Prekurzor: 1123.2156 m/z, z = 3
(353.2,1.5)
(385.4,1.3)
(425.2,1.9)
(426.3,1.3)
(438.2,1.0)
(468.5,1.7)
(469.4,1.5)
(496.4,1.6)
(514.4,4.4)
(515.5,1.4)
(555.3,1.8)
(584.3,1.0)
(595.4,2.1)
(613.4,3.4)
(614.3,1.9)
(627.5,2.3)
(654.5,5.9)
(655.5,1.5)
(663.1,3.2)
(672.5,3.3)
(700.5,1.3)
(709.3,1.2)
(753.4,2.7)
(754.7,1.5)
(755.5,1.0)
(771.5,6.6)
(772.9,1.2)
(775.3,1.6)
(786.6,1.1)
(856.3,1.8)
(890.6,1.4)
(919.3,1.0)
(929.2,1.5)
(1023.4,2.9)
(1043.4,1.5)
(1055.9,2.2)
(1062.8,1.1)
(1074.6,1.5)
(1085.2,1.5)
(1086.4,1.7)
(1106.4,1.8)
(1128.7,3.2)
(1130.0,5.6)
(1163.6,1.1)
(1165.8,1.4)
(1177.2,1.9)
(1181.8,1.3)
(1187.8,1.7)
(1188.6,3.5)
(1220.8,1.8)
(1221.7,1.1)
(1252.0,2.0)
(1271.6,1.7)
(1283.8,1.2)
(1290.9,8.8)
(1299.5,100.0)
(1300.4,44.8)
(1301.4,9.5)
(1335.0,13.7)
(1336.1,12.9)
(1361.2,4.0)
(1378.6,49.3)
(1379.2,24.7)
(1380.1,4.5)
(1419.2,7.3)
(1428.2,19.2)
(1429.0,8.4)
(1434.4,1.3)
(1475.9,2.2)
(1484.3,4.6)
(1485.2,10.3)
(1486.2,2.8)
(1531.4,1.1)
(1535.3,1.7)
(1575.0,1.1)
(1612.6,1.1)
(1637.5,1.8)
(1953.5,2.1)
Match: VSDVLVSAPEDSPNTDGIHITGSTNVVLQDC[+57.0215]K
Reliability: good, 90%
Theoretical neutral mass: 3366.6249 Da
Bonds covered: 6 of 31
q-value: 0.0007
Order not fixed by the main ion series: V1-V4, P9-D11, S12-K32
Annotation:
* 514.4 = b5
* 515.5 = b5 13C
* 595.4 = b6-H2O
* 613.4 = b6
* 672.5 = a7
* 753.4 = b8-H2O
* 771.5 = b8
* 1128.7 = y21++
* 1290.9 = y24-NH3++
* 1299.5 = y24++
* 1335.0 = y25++
* 1378.6 = y26++
* 1484.3 = y28++

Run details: This one is from Populus tremula x Populus alba. Recorded for this sample: strain: INRA 717-1B4; material: leaf; extract: chitin bead affinity pull-down, SDS-PAGE gel slice in-gel tryptic digest. The peptides come from proteins digested with trypsin. The peptides were measured on LTQ Orbitrap Velos. The fragment scans are low resolution (about ±0.5 m/z).